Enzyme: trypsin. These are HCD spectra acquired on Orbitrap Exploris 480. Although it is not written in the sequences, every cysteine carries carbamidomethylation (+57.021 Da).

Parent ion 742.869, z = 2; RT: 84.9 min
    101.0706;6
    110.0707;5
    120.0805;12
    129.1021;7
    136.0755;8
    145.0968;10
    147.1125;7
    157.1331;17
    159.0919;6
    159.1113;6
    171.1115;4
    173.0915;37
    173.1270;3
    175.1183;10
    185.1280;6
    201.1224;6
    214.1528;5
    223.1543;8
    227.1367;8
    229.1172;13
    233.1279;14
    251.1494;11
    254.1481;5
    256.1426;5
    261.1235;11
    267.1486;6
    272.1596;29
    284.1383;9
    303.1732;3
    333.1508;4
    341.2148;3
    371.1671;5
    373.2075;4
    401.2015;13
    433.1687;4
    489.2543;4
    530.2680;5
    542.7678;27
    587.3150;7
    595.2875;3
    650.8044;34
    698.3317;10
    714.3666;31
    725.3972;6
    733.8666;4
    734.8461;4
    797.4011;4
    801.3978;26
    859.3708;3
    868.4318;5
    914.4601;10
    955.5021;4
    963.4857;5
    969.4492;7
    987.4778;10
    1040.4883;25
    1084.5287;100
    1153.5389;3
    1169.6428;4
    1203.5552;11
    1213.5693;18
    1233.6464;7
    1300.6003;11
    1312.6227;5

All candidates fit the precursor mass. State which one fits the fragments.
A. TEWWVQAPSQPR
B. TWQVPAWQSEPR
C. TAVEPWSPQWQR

The answer is TAVEPWSPQWQR, option C. Count of matched b and y ions: 2 for A, 3 for B and 12 for C.

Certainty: confident
Fragment assignments:
175.1183: y1
303.1732: y2
489.2543: y3
714.3666: y5
801.3978: y6
987.4778: y7
1084.5287: y8
542.7678: y8^2
1213.5693: y9
173.0915: b2
272.1596: b3
401.2015: b4
254.1481: b3-H2O
145.0968: a2
373.2075: a4
733.8666: precursor-H2O^2
171.1115: internal-AV
201.1224: internal-VE-CO
229.1172: internal-VE
256.1426: internal-PW-CO
284.1383: internal-PW
371.1671: internal-PWS
101.0706: immonium Q
159.0919: immonium W